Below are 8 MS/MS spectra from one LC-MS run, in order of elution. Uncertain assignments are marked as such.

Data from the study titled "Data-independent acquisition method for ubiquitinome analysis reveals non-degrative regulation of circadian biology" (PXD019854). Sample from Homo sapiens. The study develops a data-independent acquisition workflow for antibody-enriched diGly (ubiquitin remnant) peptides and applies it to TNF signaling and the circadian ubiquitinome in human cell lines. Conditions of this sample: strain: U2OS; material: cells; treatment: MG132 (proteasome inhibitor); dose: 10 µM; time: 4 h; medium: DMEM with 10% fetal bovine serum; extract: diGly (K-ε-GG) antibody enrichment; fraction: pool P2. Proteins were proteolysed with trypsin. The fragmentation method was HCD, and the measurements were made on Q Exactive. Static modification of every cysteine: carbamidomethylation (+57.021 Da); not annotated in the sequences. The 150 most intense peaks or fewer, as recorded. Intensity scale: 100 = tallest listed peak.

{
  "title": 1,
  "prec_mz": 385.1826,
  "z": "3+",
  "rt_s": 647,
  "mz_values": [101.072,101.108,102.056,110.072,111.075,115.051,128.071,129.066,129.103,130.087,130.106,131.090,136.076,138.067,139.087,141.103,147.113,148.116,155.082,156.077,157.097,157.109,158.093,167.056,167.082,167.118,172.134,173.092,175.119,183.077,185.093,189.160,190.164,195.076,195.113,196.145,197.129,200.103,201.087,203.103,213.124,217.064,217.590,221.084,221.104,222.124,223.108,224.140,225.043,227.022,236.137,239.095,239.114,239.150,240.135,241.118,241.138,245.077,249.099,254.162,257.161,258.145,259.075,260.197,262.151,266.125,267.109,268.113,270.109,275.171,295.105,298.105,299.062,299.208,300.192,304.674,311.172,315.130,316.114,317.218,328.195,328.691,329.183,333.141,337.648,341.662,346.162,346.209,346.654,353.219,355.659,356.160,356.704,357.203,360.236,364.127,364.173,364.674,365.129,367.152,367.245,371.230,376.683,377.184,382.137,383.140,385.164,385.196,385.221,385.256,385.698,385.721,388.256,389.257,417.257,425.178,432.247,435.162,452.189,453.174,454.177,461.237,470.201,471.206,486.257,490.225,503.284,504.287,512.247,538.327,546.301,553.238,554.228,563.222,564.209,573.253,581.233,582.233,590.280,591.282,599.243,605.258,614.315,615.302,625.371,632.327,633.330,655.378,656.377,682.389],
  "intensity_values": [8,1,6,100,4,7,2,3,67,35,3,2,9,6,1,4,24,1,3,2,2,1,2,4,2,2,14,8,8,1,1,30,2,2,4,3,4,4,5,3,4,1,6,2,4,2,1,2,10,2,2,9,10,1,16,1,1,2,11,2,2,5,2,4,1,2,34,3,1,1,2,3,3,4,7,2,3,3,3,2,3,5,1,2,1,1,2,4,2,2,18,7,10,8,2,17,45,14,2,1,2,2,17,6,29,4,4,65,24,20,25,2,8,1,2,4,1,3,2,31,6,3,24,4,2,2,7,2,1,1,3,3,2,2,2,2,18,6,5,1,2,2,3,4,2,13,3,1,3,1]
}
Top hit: unidentified

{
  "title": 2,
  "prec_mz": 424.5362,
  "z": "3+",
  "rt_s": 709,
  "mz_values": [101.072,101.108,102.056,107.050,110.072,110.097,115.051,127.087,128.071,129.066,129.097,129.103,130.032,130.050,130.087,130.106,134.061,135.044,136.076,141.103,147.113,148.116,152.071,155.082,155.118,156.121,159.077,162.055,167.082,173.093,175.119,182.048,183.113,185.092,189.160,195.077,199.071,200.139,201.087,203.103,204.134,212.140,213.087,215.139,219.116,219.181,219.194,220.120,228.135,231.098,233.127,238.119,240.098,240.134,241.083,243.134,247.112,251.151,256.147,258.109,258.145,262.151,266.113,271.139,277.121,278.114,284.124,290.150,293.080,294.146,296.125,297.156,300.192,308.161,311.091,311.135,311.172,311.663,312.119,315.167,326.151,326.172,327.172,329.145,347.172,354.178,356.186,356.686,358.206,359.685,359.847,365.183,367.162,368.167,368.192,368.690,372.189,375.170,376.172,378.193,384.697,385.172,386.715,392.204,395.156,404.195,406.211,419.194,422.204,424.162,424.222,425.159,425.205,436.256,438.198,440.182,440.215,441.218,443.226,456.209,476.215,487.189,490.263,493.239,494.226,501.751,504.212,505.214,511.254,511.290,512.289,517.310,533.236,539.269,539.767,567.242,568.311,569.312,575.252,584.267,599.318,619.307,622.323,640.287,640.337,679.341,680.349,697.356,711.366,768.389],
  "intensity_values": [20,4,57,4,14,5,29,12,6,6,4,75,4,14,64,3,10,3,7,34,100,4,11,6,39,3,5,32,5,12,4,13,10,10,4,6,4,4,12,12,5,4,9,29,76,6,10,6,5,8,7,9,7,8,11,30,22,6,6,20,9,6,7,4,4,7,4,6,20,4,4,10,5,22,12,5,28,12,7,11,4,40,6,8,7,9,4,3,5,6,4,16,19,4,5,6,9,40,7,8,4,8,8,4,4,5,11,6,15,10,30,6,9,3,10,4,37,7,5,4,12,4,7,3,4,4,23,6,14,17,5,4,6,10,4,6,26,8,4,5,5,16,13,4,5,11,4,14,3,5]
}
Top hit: no peptide assigned

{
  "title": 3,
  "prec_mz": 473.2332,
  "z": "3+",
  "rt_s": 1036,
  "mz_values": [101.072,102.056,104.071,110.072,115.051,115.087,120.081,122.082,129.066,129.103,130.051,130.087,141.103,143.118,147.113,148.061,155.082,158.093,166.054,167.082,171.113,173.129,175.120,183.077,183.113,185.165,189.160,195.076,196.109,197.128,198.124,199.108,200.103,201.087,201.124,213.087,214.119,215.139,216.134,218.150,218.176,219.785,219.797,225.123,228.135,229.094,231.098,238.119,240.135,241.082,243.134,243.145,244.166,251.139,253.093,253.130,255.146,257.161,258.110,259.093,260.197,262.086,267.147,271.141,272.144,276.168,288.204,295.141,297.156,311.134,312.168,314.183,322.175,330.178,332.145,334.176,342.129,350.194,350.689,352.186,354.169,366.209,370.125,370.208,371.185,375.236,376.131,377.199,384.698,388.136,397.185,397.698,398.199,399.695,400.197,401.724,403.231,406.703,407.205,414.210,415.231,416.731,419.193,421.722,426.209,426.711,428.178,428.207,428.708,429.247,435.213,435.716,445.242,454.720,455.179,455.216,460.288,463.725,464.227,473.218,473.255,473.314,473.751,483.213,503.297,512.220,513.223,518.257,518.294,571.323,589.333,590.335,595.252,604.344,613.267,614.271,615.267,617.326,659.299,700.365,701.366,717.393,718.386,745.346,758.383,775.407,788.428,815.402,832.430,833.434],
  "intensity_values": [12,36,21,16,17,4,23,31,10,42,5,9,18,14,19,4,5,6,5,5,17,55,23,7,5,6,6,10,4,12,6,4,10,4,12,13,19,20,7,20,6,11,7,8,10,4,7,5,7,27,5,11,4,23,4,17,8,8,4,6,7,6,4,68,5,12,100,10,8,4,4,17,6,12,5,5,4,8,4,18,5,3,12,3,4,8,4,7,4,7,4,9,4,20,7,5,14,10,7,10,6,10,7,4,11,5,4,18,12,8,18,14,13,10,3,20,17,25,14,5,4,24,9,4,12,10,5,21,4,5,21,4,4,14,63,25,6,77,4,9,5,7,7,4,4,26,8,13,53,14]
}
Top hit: EEEIEAQEK[GG]AK
Chance of being right: 90%
Also possible: none in contention
Mods: a diglycine remnant of ubiquitin on K9 | Monoisotopic mass: 1416.6733 Da | Share of listed intensity explained: 16% | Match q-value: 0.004
Annotation: 101.07: Q immonium | 102.06: a1 | 129.10: y1-H2O | 130.09: y1-NH3 | 147.11: y1 | 201.12: y2-NH3 | 218.15: y2 | 231.10: a2 | 241.08: b2-H2O | 259.09: b2 | 350.19: y5-H2O 2+ | 350.69: y5-NH3 2+ | 370.13: b3-H2O | 388.14: b3 | 460.29: y3 | 483.21: b4-H2O | 571.32: y4-H2O | 589.33: y4 | 590.34: y4 13C | 700.37: y5-NH3 | 701.37: y5-NH3 13C | 717.39: y5 | 788.43: y6

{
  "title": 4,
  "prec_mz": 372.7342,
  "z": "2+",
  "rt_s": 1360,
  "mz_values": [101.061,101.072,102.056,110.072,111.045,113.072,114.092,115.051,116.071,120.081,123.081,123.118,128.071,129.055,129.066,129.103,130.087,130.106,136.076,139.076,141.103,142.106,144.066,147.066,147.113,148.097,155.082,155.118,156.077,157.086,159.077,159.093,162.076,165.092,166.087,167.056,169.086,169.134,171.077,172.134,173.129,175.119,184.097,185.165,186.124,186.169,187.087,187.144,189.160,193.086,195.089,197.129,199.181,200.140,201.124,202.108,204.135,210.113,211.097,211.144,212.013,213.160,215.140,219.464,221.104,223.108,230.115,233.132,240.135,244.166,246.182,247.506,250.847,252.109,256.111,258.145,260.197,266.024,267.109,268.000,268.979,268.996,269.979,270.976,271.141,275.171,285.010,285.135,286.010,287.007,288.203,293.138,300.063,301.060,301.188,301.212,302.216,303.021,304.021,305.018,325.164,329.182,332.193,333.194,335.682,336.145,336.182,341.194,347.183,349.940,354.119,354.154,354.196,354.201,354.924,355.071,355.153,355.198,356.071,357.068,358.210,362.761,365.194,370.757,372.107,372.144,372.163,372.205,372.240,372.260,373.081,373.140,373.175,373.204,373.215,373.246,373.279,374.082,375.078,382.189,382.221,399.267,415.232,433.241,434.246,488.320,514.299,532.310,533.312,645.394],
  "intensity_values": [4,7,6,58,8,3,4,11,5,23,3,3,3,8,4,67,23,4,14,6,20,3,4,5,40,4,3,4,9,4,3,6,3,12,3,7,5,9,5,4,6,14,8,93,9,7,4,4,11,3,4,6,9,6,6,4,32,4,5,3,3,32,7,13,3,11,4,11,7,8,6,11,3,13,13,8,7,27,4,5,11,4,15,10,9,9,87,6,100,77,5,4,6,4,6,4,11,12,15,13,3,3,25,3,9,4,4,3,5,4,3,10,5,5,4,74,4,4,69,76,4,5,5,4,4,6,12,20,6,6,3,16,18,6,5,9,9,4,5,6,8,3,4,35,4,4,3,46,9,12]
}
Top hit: VLVTGAGK
Chance of being right: 98%
Also possible: none in contention
Mods: none | Monoisotopic mass: 743.4541 Da | Share of listed intensity explained: 25% | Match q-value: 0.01
Annotation: 129.10: y1-H2O | 130.09: y1-NH3 | 130.11: y1-H2O 13C | 147.11: y1 | 185.17: a2 | 186.12: y2-H2O | 186.17: a2 13C | 204.14: y2 | 213.16: b2 | 230.12: TGA internal | 258.15: y3-NH3 | 275.17: y3 | 329.18: VTGA internal | 332.19: y4 | 333.19: y4 13C | 415.23: y5-H2O | 433.24: y5 | 434.25: y5 13C | 514.30: y6-H2O | 532.31: y6 | 533.31: y6 13C | 645.39: y7

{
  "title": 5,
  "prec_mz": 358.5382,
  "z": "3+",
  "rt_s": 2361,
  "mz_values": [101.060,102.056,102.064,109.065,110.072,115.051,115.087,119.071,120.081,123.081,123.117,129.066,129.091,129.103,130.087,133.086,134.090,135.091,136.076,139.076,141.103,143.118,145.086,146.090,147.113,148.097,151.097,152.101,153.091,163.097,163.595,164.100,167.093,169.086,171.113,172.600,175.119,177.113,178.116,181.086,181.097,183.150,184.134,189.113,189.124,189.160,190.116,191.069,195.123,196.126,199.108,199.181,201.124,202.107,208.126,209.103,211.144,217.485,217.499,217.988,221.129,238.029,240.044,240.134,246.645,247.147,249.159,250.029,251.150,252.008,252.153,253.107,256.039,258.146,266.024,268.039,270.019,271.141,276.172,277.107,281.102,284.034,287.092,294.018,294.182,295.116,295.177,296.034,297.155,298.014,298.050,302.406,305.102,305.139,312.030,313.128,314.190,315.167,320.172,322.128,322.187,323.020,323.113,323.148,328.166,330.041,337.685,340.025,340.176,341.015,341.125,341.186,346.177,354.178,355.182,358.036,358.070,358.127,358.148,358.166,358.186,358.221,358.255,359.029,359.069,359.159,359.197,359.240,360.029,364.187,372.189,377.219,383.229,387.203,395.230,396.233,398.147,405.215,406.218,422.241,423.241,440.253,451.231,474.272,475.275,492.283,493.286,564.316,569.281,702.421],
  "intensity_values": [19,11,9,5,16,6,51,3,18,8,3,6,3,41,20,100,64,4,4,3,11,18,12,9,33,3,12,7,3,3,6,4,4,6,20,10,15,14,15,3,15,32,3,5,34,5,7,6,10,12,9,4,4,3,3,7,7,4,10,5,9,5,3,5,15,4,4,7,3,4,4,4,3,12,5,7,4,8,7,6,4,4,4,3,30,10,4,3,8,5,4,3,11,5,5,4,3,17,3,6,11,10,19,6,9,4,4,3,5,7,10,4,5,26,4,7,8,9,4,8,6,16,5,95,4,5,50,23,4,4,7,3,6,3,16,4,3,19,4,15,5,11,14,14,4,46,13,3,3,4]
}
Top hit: EK[GG]PLPTFK
Chance of being right: 90%
Also possible: none in contention
Mods: a diglycine remnant of ubiquitin on K2 | Monoisotopic mass: 1072.5917 Da | Share of listed intensity explained: 22% | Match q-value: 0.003
Annotation: 102.06: a1 | 120.08: F immonium | 129.10: y1-H2O | 130.09: y1-NH3 | 147.11: y1 | 189.11: y3-H2O 2+ | 246.65: y4 2+ | 247.15: y4 2+ 13C | 276.17: y2-H2O | 294.18: y2 | 328.17: PTF-H2O internal | 346.18: PTF internal | 354.18: b2-H2O | 355.18: b2-H2O 13C | 372.19: b2 | 377.22: y3-H2O | 395.23: y3 | 396.23: y3 13C | 451.23: b3-H2O | 474.27: y4-H2O | 475.28: y4-H2O 13C | 492.28: y4 | 493.29: y4 13C | 564.32: b4-H2O | 702.42: y6

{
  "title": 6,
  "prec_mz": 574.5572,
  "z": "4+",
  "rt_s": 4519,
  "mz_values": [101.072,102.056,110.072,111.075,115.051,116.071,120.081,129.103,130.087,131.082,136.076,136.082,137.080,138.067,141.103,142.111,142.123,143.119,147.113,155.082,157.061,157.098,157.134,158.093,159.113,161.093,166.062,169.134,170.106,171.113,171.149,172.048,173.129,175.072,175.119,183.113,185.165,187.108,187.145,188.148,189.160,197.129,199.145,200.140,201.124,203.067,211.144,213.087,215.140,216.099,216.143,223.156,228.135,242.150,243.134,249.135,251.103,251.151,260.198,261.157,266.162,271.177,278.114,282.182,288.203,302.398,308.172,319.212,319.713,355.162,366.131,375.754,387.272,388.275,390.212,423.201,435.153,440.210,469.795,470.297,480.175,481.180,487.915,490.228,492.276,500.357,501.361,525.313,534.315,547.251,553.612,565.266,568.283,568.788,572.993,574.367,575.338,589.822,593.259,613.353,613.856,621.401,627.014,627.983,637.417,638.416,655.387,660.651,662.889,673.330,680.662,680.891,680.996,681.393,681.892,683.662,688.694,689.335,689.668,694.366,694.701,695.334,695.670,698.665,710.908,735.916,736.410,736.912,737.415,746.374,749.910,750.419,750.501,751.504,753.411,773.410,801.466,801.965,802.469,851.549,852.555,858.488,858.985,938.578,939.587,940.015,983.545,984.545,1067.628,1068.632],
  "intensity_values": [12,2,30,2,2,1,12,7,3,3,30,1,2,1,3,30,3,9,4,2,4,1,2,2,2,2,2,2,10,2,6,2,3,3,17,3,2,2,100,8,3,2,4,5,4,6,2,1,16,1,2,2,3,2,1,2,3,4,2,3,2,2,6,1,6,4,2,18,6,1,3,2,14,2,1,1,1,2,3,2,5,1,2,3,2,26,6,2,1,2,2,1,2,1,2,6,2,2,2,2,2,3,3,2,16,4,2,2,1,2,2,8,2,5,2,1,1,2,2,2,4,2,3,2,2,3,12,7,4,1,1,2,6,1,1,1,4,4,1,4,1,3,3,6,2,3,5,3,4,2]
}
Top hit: unidentified

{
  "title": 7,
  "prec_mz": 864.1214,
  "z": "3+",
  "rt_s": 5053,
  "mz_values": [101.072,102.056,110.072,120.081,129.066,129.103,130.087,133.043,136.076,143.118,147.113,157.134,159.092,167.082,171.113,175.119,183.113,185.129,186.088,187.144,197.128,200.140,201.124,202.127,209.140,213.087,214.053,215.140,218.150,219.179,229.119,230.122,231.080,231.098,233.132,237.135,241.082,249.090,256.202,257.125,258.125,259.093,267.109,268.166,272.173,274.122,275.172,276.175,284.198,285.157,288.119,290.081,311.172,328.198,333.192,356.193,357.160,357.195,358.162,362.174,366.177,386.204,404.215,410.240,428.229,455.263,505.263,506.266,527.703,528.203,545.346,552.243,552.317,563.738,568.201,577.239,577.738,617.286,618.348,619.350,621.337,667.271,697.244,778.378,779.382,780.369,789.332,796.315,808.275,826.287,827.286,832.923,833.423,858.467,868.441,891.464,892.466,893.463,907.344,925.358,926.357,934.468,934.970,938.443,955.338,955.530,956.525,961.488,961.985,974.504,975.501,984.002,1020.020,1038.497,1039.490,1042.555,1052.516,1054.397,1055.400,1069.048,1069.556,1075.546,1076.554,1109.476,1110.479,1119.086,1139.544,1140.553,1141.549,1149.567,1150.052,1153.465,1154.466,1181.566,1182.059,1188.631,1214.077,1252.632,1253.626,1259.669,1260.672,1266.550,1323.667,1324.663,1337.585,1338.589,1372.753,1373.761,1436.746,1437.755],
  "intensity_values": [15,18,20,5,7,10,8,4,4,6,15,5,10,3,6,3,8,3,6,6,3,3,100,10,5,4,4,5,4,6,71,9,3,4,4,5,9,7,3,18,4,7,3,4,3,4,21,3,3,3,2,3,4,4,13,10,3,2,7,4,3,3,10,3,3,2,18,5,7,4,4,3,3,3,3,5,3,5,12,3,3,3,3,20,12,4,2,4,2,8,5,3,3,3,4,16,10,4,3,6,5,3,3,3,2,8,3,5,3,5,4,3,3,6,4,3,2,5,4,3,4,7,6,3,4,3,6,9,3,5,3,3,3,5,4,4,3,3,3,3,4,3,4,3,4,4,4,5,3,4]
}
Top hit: not identified
Seems to contain ions of: VEEEDDAEHVLALTM[Oxidation]LCLTEGAK (3+, m/z 863.74): 147.11: y1 | 218.15: y2 | 229.12: b2 | 275.17: y3 | 358.16: b3 | 404.22: y4 | 505.26: y5 | 618.35: y6 | 778.38: y7 | 891.46: y8 | 1038.50: y9 | 1054.40: b9 | 1139.54: y10 | 1153.47: b10 | 1252.63: y11 | 1266.55: b11 | 1323.67: y12 | 1337.59: b12 | 1436.75: y13

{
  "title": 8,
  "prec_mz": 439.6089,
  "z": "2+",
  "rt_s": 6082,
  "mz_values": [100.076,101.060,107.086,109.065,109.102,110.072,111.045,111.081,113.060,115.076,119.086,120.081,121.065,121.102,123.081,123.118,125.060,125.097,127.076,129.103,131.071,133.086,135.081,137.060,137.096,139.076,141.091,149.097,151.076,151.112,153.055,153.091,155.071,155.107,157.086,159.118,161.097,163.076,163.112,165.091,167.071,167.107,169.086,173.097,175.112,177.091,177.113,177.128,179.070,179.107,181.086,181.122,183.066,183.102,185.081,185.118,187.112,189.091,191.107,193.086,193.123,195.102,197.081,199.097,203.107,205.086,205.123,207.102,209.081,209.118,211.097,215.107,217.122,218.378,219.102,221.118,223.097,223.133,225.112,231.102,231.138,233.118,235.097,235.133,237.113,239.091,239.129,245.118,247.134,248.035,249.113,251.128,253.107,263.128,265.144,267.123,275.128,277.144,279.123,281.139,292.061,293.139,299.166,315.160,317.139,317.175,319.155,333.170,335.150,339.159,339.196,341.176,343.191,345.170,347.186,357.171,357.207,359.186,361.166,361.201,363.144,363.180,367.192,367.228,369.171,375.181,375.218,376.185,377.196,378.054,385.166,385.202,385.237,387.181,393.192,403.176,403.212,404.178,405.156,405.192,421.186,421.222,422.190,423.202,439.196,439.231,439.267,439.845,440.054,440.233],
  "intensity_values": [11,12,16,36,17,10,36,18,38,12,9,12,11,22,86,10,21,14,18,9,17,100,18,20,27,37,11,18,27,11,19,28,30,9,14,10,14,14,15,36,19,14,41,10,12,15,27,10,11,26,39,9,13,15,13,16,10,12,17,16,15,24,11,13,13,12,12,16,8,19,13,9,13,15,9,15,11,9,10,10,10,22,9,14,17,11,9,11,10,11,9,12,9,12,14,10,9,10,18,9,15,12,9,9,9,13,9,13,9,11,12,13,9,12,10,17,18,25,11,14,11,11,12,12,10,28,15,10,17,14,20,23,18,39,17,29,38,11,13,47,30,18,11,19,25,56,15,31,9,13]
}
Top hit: no reliable match